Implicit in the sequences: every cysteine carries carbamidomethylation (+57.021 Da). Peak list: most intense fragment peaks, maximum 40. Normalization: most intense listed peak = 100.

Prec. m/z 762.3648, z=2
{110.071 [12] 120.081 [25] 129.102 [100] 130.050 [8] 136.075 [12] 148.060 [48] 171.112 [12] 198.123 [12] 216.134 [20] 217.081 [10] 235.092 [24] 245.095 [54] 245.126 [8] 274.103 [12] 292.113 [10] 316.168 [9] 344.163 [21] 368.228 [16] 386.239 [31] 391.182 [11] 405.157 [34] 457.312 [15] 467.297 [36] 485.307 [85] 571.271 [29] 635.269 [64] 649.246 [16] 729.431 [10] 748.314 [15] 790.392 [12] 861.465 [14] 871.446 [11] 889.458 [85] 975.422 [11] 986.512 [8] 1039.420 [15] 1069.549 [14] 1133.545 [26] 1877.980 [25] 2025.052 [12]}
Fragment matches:
- y1 +E, 148.06
- y2 +S, 235.09
- y3 +G, 292.11
- y4 +V, 391.18
- y6 +PM[+15.9949], 635.27
- y9 +PFC, 1039.42
- b2 +LG, 171.11
- b4 +SK, 386.24
- b5 +V, 485.31
- b7 +PF, 729.43
- b8 +C, 889.46
- b9 +P, 986.51
- b10 +M[+15.9949], 1133.55
- y1-H2O, 130.05
- y2-H2O, 217.08
- y3-H2O, 274.10
- y6-CH4SO, 571.27
- y9-CH4SO, 975.42
- b4-H2O, 368.23
- b5-H2O, 467.30
- b8-H2O, 871.45
- b10-CH4SO, 1069.55
- a5, 457.31
- a8, 861.47
- internal-SK-H2O, 198.12
- internal-SK, 216.13
- internal-PM[+15.9949], 245.10
- internal-PF, 245.13
- internal-PM[+15.9949]V, 344.16
- internal-PFC, 405.16
- internal-PFCPM[+15.9949], 649.25
- internal-PFCPM[+15.9949]V, 748.31
- imm. F, 120.08
Possible sequences:
* LGSKVPFCPM[+15.9949]VGSE - 99%
Monoisotopic mass: 1522.7160 Da; Error: -0.6 ppm; Intensity explained: 82%; Bond coverage: 10 of 13; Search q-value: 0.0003; Protein: RuvB-like 1 (RUVBL1, Q9Y265); Measured neutral mass: 1522.715 Da; Stretches of unproven order: L1-G2, S3-K4, P6-F7

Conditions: The sample was prepared from Homo sapiens. Sample conditions: strain: HEK 293T cells (expression host); material: purified recombinant Sgk3 protein; extract: GluC digest. The proteins underwent Glu-C digestion. Run on Q Exactive. Fragment m/z values are singly charged equivalents where a charge could be assigned, and as recorded otherwise.